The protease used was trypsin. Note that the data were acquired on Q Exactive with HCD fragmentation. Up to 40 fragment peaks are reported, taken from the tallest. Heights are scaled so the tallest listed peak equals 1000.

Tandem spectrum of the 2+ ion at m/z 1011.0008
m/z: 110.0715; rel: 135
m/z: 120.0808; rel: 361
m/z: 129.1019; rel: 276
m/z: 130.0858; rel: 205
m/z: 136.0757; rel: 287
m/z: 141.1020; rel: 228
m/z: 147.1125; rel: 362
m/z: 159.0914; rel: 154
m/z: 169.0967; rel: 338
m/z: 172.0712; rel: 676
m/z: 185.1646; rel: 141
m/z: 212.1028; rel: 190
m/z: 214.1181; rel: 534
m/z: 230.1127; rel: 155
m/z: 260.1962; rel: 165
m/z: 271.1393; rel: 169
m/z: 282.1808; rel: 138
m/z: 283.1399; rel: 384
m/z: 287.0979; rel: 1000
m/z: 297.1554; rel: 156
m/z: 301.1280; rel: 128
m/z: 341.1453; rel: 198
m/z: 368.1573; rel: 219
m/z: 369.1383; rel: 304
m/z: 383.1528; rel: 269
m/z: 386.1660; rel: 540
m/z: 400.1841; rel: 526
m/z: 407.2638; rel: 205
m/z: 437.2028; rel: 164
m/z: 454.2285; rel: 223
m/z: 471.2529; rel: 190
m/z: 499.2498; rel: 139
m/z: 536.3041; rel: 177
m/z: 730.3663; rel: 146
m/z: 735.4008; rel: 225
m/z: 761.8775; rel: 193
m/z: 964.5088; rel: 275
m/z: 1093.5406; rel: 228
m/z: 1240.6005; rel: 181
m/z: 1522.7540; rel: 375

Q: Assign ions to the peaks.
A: 147.1125: y1 +K, 260.1962: y2 +I, 407.2638: y3 +F, 536.3041: y4 +E, 735.4008: y6 +AQ, 964.5088: y8 +TQ, 1093.5406: y9 +E, 1522.7540: y13, 761.8775: y13^2+, 214.1181: b2 +VN, 271.1393: b3 +G, 386.1660: b4 +D, 499.2498: b5 +L, 129.1019: y1-H2O, 130.0858: y1-NH3, 368.1573: b4-H2O, 369.1383: b4-NH3, 471.2529: a5, 141.1020: internal PA-CO, 169.0967: internal PA, 172.0712: internal NG, 212.1028: internal TQ-H2O, 230.1127: internal TQ, 282.1808: internal LPA, 283.1399: internal PAN, 287.0979: internal NGD, 400.1841: internal NGDL, 120.0808: imm. F

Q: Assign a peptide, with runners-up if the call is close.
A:
- VNGDLPANFETQAQEFIK - very high

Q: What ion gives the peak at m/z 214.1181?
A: m/z 214.1181 is assigned as b2, that is, the first 2 residues (VN), charge 1+.

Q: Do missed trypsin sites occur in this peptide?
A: None present.

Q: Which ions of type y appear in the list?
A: y1, y2, y3, y4, y6, y8, y9 and y13.

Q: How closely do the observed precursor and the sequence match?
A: We calculate m/z 1011.0024, so the error is -1.5 ppm.